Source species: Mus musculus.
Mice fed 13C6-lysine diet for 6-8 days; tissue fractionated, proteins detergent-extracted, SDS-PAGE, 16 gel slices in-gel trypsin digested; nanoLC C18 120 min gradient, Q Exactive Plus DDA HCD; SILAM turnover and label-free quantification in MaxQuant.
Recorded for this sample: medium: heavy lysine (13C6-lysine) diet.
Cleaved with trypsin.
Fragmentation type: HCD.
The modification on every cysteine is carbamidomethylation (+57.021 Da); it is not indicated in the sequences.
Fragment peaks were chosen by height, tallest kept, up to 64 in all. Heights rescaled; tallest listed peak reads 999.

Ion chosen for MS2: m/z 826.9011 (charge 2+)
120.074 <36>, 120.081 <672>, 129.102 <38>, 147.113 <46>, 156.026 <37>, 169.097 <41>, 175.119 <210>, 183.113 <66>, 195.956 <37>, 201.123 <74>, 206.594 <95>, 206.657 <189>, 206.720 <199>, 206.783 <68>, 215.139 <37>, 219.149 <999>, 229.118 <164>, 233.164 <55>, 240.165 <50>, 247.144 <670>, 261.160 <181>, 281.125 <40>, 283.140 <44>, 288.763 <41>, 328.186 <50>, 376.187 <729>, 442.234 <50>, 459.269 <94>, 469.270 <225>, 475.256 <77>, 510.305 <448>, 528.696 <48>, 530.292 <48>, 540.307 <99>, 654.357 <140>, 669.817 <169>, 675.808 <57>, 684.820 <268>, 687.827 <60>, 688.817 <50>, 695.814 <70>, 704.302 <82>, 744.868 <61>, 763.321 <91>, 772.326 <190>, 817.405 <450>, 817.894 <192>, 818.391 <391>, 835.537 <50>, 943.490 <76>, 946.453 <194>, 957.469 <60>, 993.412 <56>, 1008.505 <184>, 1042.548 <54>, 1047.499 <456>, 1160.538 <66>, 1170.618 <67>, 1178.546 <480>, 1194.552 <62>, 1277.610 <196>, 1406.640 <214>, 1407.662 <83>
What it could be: {"FVEVMTEYNATQSK(+6.02)": 0.99}
Modified residues: a heavy SILAC label on K14
Theoretical neutral mass: 1651.7859 Da
Mass error: +1.1 ppm
Share of listed intensity explained: 63%
Bond coverage: 10 of 13
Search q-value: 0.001
Protein match: Syntaxin-1B (Stx1b, P61264)
Residues: 126-139
Taxon: Mus musculus
Precursor neutral mass: 1651.788 Da
Peak labels: 120.081 [imm(F)]; 201.123 [VE-CO internal]; 219.149 [a2+]; 229.118 [VE internal]; 240.165 [y2+]; 247.144 [b2+]; 328.186 [VEV internal]; 376.187 [b3+]; 469.270 [y4+]; 475.256 [b4+]; 540.307 [y5+]; 654.357 [y6+]; 817.405 [y7+]; 817.894 [p-H2O++]; 818.391 [p-NH3++]; 946.453 [y8+]; 1047.499 [y9+]; 1160.538 [y10-H2O+]; 1178.546 [y10+]; 1277.610 [y11+]; 1406.640 [y12+]